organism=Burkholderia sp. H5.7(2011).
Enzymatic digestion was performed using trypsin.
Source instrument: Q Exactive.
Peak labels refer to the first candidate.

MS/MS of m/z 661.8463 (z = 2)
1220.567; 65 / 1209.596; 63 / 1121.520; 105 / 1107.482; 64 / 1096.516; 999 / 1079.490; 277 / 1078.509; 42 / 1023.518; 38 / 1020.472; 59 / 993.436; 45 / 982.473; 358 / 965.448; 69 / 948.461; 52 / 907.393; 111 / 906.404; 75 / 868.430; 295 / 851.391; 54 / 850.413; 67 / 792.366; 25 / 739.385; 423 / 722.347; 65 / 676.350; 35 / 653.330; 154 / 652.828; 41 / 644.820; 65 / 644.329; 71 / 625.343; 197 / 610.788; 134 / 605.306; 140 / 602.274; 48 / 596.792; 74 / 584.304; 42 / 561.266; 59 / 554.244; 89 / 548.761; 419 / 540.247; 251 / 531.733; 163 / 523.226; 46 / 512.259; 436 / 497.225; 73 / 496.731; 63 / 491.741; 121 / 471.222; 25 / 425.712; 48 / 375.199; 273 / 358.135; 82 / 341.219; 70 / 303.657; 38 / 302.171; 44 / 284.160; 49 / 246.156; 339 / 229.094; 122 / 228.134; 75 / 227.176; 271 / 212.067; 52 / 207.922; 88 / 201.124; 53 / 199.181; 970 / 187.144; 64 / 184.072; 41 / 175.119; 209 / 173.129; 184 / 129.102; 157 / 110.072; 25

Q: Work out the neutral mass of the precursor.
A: 1321.678 Da = 2 × (m/z − 1.00728).

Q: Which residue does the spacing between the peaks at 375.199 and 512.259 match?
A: A residue mass of 137.059, that of histidine (H), matches the observed gap of 137.060.

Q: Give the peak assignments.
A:
| m/z | ion |
|---|---|
| 175.119 | y1 |
| 246.156 | y2 |
| 375.199 | y3 |
| 512.259 | y4 |
| 625.343 | y5 |
| 739.385 | y6 |
| 868.430 | y7 |
| 982.473 | y8 |
| 491.741 | y8++ |
| 1096.516 | y9 |
| 548.761 | y9++ |
| 1209.596 | y10 |
| 605.306 | y10++ |
| 227.176 | b2 |
| 341.219 | b3 |
| 584.304 | b5 |
| 850.413 | y7-H2O |
| 425.712 | y7-H2O++ |
| 965.448 | y8-NH3 |
| 1078.509 | y9-H2O |
| 1079.490 | y9-NH3 |
| 540.247 | y9-NH3++ |
| 596.792 | y10-NH3++ |
| 199.181 | a2 |
| 653.330 | parent-NH3++ |
| 228.134 | int(IN) |
| 229.094 | int(NN) |
| 358.135 | int(NNE) |
| 471.222 | int(INNE) |
| 110.072 | H immonium |

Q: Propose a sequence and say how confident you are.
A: LINNENLHEAR
Est. probability: 99%

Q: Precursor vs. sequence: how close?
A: Taking 661.8442 as the calculated m/z, the error equals +3.2 ppm.